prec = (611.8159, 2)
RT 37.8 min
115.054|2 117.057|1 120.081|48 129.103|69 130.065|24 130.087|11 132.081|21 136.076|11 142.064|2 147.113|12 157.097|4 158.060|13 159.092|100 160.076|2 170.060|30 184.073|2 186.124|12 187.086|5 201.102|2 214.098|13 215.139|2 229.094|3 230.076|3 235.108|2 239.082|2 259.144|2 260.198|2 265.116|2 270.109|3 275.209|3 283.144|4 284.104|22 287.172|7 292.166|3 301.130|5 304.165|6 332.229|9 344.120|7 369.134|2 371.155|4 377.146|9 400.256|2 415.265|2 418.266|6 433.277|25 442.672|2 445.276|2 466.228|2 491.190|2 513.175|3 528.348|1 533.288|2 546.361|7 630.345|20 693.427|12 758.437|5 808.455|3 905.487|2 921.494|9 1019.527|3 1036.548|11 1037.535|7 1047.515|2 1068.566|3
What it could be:
- WNNDFITGKK | 0.99
Modifications: none | Matched intensity: 64% | Cleavages seen: 9 of 9 | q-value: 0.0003
Explained peaks:
115.054|2 [?] 117.057|1 [?] 120.081|48 [imm. F] 129.103|69 [y1-H2O] 130.065|24 [?] 130.087|11 [y1-NH3] 132.081|21 [?] 136.076|11 [?] 142.064|2 [?] 147.113|12 [y1] 157.097|4 [?] 158.060|13 [?] 159.092|100 [imm. W] 160.076|2 [?] 170.060|30 [?] 184.073|2 [?] 186.124|12 [internal GK] 187.086|5 [?] 201.102|2 [?] 214.098|13 [?] 215.139|2 [internal IT] 229.094|3 [internal NN] 230.076|3 [internal ND] 235.108|2 [?] 239.082|2 [?] 259.144|2 [?] 260.198|2 [?] 265.116|2 [?] 270.109|3 [?] 275.209|3 [y2] 283.144|4 [?] 284.104|22 [b2-NH3] 287.172|7 [internal TGK] 292.166|3 [?] 301.130|5 [b2] 304.165|6 [?] 332.229|9 [y3] 344.120|7 [internal NND] 369.134|2 [?] 371.155|4 [?] 377.146|9 [internal NDF] 400.256|2 [internal ITGK] 415.265|2 [y4-H2O] 418.266|6 [?] 433.277|25 [y4] 442.672|2 [?] 445.276|2 [?] 466.228|2 [?] 491.190|2 [internal NNDF] 513.175|3 [b4-NH3] 528.348|1 [y5-H2O] 533.288|2 [?] 546.361|7 [y5] 630.345|20 [?] 693.427|12 [y6] 758.437|5 [?] 808.455|3 [y7] 905.487|2 [?] 921.494|9 [?] 1019.527|3 [y9-NH3] 1036.548|11 [y9] 1037.535|7 [?] 1047.515|2 [?] 1068.566|3 [?]

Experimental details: Experimental condition: material: cell pellet. The protease used was trypsin. Mass spectrometer: Q Exactive.